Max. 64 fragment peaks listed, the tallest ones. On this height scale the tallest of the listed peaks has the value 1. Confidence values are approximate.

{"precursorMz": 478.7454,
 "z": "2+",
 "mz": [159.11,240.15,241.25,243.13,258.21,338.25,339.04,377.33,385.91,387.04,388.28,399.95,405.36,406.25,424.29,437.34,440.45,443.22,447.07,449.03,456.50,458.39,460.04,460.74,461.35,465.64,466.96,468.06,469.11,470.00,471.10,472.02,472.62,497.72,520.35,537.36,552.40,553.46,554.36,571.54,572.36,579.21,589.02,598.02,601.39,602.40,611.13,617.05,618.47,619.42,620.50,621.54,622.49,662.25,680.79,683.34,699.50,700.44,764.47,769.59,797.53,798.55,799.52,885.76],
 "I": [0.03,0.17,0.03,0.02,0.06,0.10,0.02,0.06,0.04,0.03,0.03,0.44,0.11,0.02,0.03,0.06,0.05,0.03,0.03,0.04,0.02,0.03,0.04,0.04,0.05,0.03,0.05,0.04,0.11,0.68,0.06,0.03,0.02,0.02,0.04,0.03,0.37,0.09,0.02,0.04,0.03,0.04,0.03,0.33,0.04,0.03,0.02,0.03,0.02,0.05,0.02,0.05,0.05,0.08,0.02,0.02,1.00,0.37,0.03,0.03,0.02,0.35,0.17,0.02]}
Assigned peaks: {"159.11": "b2", "240.15": "b3-H2O", "258.21": "b3", "338.25": "y2", "377.33": "a4", "399.95": "y6++", "405.36": "b4", "406.25": "b4 13C", "437.34": "y3", "470.00": "prec-H2O++", "520.35": "b5", "552.40": "y4", "553.46": "y4 13C", "601.39": "b6-H2O", "619.42": "b6", "620.50": "b6 13C", "699.50": "y5", "700.44": "y5 13C", "764.47": "b7-H2O", "798.55": "y6", "799.52": "y6 13C"}
Sequence: ASVFDVYR, 0.99
Mods: none | Elemental formula: C44H65N11O13 | Theoretical neutral mass: 955.4763 Da | Precursor mass error: -0.1 ppm | Explained intensity: 70% | Order not fixed by the main ion series: A1-S2, Y7-R8

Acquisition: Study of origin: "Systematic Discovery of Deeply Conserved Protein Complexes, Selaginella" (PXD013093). Derived from Selaginella moellendorffii. Conditions of this sample: run type: fraction series; material: green tissue; extract: native protein extract, size exclusion chromatography; fraction: SEC fraction 05. Peptides were generated by digestion with trypsin. Analysis was carried out on Orbitrap Fusion Lumos. Expect fragment mass errors of up to 0.5 m/z.